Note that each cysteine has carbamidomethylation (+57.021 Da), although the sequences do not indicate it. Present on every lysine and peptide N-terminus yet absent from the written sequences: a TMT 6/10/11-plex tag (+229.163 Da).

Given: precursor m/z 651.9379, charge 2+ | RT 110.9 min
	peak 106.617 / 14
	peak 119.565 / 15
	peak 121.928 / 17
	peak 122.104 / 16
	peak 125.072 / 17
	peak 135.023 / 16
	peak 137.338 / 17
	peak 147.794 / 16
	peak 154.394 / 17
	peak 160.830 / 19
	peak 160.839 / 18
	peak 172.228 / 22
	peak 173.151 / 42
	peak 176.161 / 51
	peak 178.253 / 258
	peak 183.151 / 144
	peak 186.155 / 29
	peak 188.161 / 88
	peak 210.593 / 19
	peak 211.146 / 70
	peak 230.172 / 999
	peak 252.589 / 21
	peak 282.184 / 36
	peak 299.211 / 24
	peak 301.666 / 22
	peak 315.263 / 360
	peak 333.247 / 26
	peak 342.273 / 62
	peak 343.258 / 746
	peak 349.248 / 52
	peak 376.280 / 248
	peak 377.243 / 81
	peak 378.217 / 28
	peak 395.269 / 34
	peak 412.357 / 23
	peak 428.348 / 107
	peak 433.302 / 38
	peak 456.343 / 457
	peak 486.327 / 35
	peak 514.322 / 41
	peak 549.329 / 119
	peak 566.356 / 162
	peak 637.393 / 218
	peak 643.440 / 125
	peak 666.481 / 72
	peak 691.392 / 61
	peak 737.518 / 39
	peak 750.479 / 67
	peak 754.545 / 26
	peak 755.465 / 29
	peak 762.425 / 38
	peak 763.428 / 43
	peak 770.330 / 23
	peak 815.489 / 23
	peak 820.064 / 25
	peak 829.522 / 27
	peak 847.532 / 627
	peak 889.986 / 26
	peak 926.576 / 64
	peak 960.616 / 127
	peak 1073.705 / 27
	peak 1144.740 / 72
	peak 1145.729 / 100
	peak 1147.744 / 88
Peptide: LLPIAW[Trp->Kynurenin]K
Certainty: probable
Chemical formula: C58[13C]8H109N11[15N]2O13 | Calculated mass: 1301.8477 Da | Intensity explained: 70% | Bond coverage: 6 of 6 | Protein match: CRISPR-associated HD domain protein (Dhaf_2186, B8FSK9) | Taxon: Desulfitobacterium hafniense | Measured neutral mass: 1301.861 Da | Residues whose order the peaks leave open: none
Annotated peaks:
y1	376.280
y2	566.356
y3	637.393
y4	750.479
y5	847.532
y6	960.616
b1	343.258
b2	456.343
b4	666.481
b5	737.518
y2-NH3	549.329
a1	315.263
a2	428.348
internal-LP-CO	183.151
internal-LP	211.146
internal-PIA	282.184
internal-LPIA	395.269
whole tag	230.172

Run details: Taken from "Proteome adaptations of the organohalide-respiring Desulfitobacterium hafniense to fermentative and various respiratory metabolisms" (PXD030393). The sample was taken from Desulfitobacterium hafniense DCB-2. Experimental condition: strain: DCB-2; material: cells; extract: OFF-Gel peptide fraction; fraction: 12. The proteins had been digested by trypsin. Precursors were fragmented using HCD; instrument: Orbitrap Fusion Lumos.